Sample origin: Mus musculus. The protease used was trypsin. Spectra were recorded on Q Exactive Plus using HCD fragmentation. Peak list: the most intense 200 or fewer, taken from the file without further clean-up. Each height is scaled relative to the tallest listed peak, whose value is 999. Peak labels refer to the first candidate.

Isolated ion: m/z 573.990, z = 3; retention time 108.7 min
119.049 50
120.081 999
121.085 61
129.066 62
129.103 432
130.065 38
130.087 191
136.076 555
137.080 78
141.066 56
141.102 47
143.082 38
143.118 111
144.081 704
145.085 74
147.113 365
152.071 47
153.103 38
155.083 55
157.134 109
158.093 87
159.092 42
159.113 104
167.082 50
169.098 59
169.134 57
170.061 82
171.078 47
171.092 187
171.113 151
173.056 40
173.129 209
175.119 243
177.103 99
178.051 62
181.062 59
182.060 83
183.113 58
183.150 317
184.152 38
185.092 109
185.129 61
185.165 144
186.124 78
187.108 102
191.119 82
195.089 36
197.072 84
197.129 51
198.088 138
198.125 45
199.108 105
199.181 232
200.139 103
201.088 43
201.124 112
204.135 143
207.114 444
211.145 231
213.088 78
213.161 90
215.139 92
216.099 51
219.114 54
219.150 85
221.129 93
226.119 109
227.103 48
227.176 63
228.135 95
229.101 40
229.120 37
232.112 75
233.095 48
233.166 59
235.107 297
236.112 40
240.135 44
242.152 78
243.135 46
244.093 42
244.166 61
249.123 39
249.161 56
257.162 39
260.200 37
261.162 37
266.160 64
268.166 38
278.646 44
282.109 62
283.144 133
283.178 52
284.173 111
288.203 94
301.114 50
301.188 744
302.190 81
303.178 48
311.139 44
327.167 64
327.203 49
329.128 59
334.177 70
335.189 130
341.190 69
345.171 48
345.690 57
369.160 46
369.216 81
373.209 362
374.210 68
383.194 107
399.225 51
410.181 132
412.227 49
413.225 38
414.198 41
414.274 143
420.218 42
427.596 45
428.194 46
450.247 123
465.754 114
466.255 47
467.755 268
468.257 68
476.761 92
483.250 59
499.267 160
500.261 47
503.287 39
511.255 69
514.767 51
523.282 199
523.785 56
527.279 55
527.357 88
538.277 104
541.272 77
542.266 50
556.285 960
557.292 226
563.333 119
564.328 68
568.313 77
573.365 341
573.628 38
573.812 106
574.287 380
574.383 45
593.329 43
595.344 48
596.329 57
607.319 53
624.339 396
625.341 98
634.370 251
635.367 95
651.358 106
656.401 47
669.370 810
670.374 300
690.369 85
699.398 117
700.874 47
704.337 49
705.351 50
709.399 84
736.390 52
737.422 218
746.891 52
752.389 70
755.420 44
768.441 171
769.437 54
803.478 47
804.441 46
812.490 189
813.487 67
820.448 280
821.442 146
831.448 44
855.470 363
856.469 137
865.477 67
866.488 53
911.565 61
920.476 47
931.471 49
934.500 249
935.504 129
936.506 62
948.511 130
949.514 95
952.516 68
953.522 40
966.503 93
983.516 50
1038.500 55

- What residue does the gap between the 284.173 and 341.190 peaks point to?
  Measured gap 57.017 versus residue mass 57.021: a match to glycine (G).

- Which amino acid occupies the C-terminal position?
  Lysine (K).

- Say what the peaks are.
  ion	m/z
y1-H2O	129.10
y1-NH3	130.09
y1	147.11
a2	183.15
a2 isotope	184.15
internal GSA-H2O	198.09
b2	211.15
internal GSA	216.10
y2-H2O	266.16
internal PIG	268.17
y6++	278.65
y2	284.17
internal GDQ	301.11
y7++	335.19
y3	341.19
internal PIGD	383.19
y4	412.23
internal IGDQ	414.20
y5	499.27
internal PIGDQ	511.26
y6-H2O	538.28
y6	556.29
y6 isotope	557.29
prec-NH3+++	568.31
b6	624.34
b6 isotope	625.34
y7-H2O	651.36
y7	669.37
y7 isotope	670.37
b7	737.42
y15-NH3++	746.89
y8	768.44
y9	855.47
y9 isotope	856.47
b8	865.48
b8 isotope	866.49
b9-H2O	934.50
b9-H2O isotope	935.50
b9-H2O 2nd isotope	936.51
b9	952.52
b9 isotope	953.52
y10-NH3	966.50

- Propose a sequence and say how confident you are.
  #1 LPIGDQLQSVLGSAGHK	0.99

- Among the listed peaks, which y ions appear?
  y1, y2, y3, y4, y5, y6, y7, y8 and y9.

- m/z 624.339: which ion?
  The annotation at m/z 624.339 is b6, which stands for the first 6 residues (LPIGDQ), charge 1+.

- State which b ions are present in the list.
  b2, b6, b7, b8 and b9.